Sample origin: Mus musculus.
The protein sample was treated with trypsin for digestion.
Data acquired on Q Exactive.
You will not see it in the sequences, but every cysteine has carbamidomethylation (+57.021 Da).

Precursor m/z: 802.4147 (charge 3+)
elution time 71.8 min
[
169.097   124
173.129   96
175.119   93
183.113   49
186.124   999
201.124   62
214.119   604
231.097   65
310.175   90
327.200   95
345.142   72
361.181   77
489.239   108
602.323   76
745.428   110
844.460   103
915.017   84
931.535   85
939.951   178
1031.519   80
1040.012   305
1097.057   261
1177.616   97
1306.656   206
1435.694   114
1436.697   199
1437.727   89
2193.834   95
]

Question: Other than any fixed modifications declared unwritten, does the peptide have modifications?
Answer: Modifications to report: none.

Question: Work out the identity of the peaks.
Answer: {"173.129": "internal-IS-CO", "175.119": "y1", "183.113": "internal-IS-H2O", "186.124": "a2", "201.124": "internal-IS", "214.119": "b2", "231.097": "internal-TE", "310.175": "b3-NH3", "327.200": "b3", "345.142": "internal-TEN", "361.181": "y3", "489.239": "y4", "602.323": "y5", "844.460": "y7", "939.951": "y15++", "1040.012": "y17++", "1177.616": "y9", "1306.656": "y10", "1435.694": "y11"}

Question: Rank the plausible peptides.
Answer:
* NVISLTENVEEFWNKLQGER - 99%

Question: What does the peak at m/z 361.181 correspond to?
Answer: Peak m/z 361.181 -> y3: the last 3 residues (GER), charge 1+.

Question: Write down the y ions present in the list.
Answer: y1, y3, y4, y5, y7, y9, y10, y11, y15 and y17.

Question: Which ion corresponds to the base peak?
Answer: The ion a2 gives the peak at m/z 186.124; it corresponds to the first 2 residues (NV), charge 1+, minus CO.

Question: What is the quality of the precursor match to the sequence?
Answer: Expected m/z 802.4080; deviation +8.3 ppm.